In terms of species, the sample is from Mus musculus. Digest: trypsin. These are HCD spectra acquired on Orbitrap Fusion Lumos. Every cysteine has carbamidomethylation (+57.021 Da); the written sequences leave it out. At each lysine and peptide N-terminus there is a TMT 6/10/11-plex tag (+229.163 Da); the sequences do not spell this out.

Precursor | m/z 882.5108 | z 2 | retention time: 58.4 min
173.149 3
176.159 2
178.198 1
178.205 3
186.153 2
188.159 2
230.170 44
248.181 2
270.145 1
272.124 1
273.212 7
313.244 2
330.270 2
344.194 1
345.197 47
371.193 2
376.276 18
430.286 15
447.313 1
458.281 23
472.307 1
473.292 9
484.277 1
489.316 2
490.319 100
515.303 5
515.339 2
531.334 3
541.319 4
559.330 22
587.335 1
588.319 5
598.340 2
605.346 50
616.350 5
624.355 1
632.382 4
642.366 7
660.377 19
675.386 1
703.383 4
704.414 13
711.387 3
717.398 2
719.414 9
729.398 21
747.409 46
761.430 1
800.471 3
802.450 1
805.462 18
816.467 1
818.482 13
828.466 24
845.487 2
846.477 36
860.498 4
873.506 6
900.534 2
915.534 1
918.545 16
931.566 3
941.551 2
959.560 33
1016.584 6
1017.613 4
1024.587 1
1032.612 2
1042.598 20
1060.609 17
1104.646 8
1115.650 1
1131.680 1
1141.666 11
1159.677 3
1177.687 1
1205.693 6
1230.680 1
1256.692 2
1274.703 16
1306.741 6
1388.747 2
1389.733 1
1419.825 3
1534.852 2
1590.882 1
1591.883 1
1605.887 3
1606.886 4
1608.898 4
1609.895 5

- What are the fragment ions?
  230.170 (tag ion); 345.197 (b1); 376.276 (y1); 430.286 (a2); 458.281 (b2); 472.307 (y2-H2O); 473.292 (y2-NH3); 490.319 (y2); 531.334 (a3); 541.319 (b3-H2O); 559.330 (b3); 587.335 (y3-H2O); 588.319 (y3-NH3); 605.346 (y3); 632.382 (a4); 642.366 (b4-H2O); 660.377 (b4); 704.414 (y4); 719.414 (a5); 729.398 (b5-H2O); 747.409 (b5); 805.462 (y5); 818.482 (a6); 828.466 (b6-H2O); 846.477 (b6); 873.506 (prec-H2O^2); 900.534 (y6-H2O); 918.545 (y6); 931.566 (a7); 941.551 (b7-H2O); 959.560 (b7); 1017.613 (y7); 1032.612 (a8); 1042.598 (b8-H2O); 1060.609 (b8); 1104.646 (y8); 1131.680 (a9); 1141.666 (b9-H2O); 1159.677 (b9); 1205.693 (y9); 1256.692 (b10-H2O); 1274.703 (b10); 1306.741 (y10); 1388.747 (b11); 1419.825 (y11)

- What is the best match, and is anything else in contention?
  DITTSVLTVN(deam)NK (confidence 99%)

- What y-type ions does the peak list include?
  y1, y2, y3, y4, y5, y6, y7, y8, y9, y10 and y11.